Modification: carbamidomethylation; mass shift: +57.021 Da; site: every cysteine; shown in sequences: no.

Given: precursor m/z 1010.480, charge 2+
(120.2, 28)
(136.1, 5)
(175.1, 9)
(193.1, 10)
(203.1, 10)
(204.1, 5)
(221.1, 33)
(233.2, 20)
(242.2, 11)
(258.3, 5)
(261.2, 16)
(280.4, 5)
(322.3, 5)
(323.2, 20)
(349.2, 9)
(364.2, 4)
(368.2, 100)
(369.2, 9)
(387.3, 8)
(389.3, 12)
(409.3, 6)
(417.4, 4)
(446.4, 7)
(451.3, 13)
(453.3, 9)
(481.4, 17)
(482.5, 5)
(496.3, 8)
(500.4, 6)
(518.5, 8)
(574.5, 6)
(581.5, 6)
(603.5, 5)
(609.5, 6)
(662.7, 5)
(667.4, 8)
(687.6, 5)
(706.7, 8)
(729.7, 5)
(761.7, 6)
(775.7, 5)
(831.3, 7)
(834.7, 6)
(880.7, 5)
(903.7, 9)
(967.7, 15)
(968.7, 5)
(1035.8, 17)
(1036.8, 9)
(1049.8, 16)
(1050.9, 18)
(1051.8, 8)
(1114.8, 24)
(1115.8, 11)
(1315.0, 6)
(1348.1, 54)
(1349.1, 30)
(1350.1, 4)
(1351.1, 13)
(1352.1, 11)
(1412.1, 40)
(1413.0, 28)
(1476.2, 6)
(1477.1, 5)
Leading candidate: GYFIQPTVFSNVTDEM(ox)R [very strong, 99%]
Elemental formula: C90H134N22O29S | Monoisotopic mass: 2018.9408 Da | Precursor neutral mass: 2018.945 Da | Stretches of unproven order: G1-Y2, P6-V8, N11-V12, T13-D14
Peak labels:
(120.2, 28) [imm F]
(136.1, 5) [imm Y]
(175.1, 9) [y1]
(193.1, 10) [a2]
(203.1, 10) [b2-H2O]
(204.1, 5) [n/a]
(221.1, 33) [b2]
(233.2, 20) [n/a]
(242.2, 11) [n/a]
(258.3, 5) [n/a]
(261.2, 16) [n/a]
(280.4, 5) [n/a]
(322.3, 5) [y2]
(323.2, 20) [n/a]
(349.2, 9) [n/a]
(364.2, 4) [n/a]
(368.2, 100) [b3]
(369.2, 9) [b3 M+1]
(387.3, 8) [n/a]
(389.3, 12) [n/a]
(409.3, 6) [n/a]
(417.4, 4) [n/a]
(446.4, 7) [n/a]
(451.3, 13) [y3]
(453.3, 9) [a4]
(481.4, 17) [b4]
(482.5, 5) [b4 M+1]
(496.3, 8) [n/a]
(500.4, 6) [n/a]
(518.5, 8) [n/a]
(574.5, 6) [n/a]
(581.5, 6) [a5]
(603.5, 5) [n/a]
(609.5, 6) [b5]
(662.7, 5) [n/a]
(667.4, 8) [y5]
(687.6, 5) [n/a]
(706.7, 8) [n/a]
(729.7, 5) [n/a]
(761.7, 6) [n/a]
(775.7, 5) [n/a]
(831.3, 7) [n/a]
(834.7, 6) [n/a]
(880.7, 5) [y7]
(903.7, 9) [n/a]
(967.7, 15) [y8]
(968.7, 5) [y8 M+1]
(1035.8, 17) [b9-H2O]
(1036.8, 9) [b9-H2O M+1]
(1049.8, 16) [n/a]
(1050.9, 18) [n/a]
(1051.8, 8) [n/a]
(1114.8, 24) [y9]
(1115.8, 11) [y9 M+1]
(1315.0, 6) [n/a]
(1348.1, 54) [n/a]
(1349.1, 30) [n/a]
(1350.1, 4) [n/a]
(1351.1, 13) [n/a]
(1352.1, 11) [n/a]
(1412.1, 40) [y12]
(1413.0, 28) [y12 M+1]
(1476.2, 6) [n/a]
(1477.1, 5) [n/a]

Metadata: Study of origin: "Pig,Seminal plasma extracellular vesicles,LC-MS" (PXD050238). Biological source: Sus scrofa domesticus. The sample: strain: Yorkshire; material: seminal plasma extracellular vesicles; extract: ultracentrifugation-isolated vesicles, urea lysis, FASP trypsin digest. The proteins underwent trypsin digestion. Recorded with HCD fragmentation (instrument: Orbitrap Fusion). Fragment m/z values are accurate only to about 0.5.